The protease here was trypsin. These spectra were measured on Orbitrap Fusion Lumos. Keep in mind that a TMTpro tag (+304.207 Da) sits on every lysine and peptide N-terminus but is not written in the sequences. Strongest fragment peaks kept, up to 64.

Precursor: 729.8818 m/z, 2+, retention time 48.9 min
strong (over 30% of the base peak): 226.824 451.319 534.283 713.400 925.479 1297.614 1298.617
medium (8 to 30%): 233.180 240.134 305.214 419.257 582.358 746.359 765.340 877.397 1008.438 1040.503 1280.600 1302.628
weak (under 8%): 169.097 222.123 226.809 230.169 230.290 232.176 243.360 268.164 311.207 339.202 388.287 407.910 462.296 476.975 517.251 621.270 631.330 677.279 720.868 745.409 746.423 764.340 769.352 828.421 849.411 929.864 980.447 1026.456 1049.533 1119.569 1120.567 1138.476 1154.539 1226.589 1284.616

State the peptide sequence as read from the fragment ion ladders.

At charge 2+, a precursor m/z of 729.8818 gives a neutral mass of 1457.749 Da.

Take water plus a proton (19.018) as the start and read the y series from the C-terminus:
y1 451.319: +432.301 = K(+304.21)
y2 582.358: +131.039 = M
y3 713.400: +131.042 = M
y4 828.421: +115.021 = D
y5 925.479: +97.058 = P
y6 1040.503: +115.024 = D
From: last y ion; to: whole peptide (MH+); difference: 418.25 = N with the terminal +304.21

The b series is read from the N-terminus and starts from a proton (1.007):
b1 419.257: +418.250 = N with the terminal +304.21
b2 534.283: +115.026 = D
b3 631.330: +97.047 = P
b4 746.359: +115.029 = D
b5 877.397: +131.038 = M
b6 1008.438: +131.041 = M
Subtracting water and the last b ion from MH+: 432.31 = K(+304.21)

This spectrum was matched to NDPDMMK, which has a computed mass of 1457.750 Da.

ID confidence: very high
Identified fragments: {"b2": 534.283, "y5": 925.479, "y1": 451.319, "y3": 713.400, "b4": 746.359, "y2": 582.358, "b1": 419.257, "b5": 877.397, "b6": 1008.438, "intact tag": 305.214, "y6": 1040.503, "y4": 828.421, "parent-H2O^2+": 720.868, "a6": 980.447, "b2-NH3": 517.251, "a5": 849.411, "b3": 631.330}